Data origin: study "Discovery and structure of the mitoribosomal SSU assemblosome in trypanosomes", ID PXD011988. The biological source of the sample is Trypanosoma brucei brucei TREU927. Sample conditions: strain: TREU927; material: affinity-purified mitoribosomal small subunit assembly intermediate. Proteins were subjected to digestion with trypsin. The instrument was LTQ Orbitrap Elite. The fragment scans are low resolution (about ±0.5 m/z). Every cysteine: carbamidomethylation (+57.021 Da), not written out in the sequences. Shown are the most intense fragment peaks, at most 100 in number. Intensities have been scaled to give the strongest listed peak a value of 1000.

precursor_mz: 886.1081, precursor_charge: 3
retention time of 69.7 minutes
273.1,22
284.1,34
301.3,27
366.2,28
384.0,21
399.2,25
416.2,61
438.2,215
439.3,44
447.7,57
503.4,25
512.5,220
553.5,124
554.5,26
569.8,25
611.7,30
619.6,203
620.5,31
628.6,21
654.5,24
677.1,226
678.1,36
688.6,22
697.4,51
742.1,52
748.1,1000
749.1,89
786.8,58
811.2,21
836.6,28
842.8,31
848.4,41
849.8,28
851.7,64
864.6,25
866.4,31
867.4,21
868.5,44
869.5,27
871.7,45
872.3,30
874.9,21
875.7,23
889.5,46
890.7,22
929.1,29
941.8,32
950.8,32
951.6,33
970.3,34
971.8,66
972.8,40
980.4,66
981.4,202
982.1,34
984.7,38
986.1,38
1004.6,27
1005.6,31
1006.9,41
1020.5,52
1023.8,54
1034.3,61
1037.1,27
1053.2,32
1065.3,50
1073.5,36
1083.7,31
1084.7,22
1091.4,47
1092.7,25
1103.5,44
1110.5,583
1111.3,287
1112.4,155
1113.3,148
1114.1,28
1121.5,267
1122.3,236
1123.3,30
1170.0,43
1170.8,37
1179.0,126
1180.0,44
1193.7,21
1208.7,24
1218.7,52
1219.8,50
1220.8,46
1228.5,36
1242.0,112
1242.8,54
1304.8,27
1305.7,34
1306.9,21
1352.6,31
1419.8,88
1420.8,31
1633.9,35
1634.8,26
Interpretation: NWDPAIPLFLDDVDEQGRPAPLR plus a sodium ion in place of a proton (+21.982 Da), site not determined
Chance of being right: 90%
Protein's organism: Trypanosoma brucei; Neutral mass: 2655.302 Da
Labelled peaks:
301.3: b2
416.2: b3
512.5: y9++
553.5: y5
554.5: y5 M+1
619.6: y11++
677.1: y12++
697.4: b6
748.1: y20+++
875.7: y15++
1005.6: y9-H2O
1023.8: y9
1121.5: y20++
1179.0: y21++
1242.0: b22++
1304.8: b11
1419.8: b12
1420.8: b12 M+1
1633.9: b14
1634.8: b14 M+1